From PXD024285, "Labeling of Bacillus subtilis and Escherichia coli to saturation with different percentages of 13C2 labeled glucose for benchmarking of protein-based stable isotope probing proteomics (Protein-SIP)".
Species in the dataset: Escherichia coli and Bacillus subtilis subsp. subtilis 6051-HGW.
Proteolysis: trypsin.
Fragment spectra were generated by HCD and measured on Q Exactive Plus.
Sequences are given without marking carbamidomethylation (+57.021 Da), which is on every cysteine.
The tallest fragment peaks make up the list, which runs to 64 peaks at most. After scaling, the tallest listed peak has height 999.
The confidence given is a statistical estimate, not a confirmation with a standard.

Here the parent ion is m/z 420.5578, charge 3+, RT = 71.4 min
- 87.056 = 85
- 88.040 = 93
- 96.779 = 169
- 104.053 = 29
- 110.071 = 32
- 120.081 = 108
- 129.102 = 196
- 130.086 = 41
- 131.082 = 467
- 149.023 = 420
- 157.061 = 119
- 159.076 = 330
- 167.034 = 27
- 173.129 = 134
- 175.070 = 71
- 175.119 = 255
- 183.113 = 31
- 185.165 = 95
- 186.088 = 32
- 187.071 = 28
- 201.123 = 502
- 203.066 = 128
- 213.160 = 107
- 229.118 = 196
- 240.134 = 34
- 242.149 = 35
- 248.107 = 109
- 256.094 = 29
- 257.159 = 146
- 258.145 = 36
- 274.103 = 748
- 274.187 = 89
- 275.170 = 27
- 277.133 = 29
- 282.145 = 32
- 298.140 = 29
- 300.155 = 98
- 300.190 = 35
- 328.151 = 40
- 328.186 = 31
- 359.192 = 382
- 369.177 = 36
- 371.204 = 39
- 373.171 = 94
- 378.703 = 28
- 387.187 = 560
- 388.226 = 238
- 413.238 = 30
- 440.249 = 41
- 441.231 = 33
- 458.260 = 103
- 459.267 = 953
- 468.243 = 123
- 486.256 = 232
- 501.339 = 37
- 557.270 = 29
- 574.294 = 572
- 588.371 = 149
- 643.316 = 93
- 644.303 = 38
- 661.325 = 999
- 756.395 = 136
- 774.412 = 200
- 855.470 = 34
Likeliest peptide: SADIVLSDANVR
Match confidence: 99%
Other contenders: none found
Modified residues: none; Molecular formula: C52H90N16O20; Calculated monoisotopic mass: 1258.6517 Da; Bond coverage: 10 of 11; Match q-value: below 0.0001; From protein: Lysine-sensitive aspartokinase 3 (lysC, P08660); Protein's organism: Escherichia coli; Precursor neutral mass: 1258.652 Da; Stretches of unproven order: S1-A2
Peak labels: y1 at 175.119, y2 at 274.187, y3 at 388.226, y4 at 459.267, y5 at 574.294, y6 at 661.325, y7 at 774.412, b2 at 159.076, b3 at 274.103, b4 at 387.187, b5 at 486.256, y2-NH3 at 257.159, y3-NH3 at 371.204, y5-NH3 at 557.270, y6-H2O at 643.316, y6-NH3 at 644.303, y7-H2O at 756.395, y7-H2O²⁺ at 378.703, y8-H2O at 855.470, b3-H2O at 256.094, b4-H2O at 369.177, b5-H2O at 468.243, a2 at 131.082, a4 at 359.192, a5 at 458.260, int LS-CO at 173.129, int SD-CO at 175.070, int LS-H2O at 183.113, int IV-CO at 185.165, int AN at 186.088, int AD at 187.071, int LS at 201.123, int SD at 203.066, int IV at 213.160, int DI at 229.118, int ADI at 300.155, int VLS at 300.190, int DIV at 328.186, imm. N at 87.056, imm. D at 88.040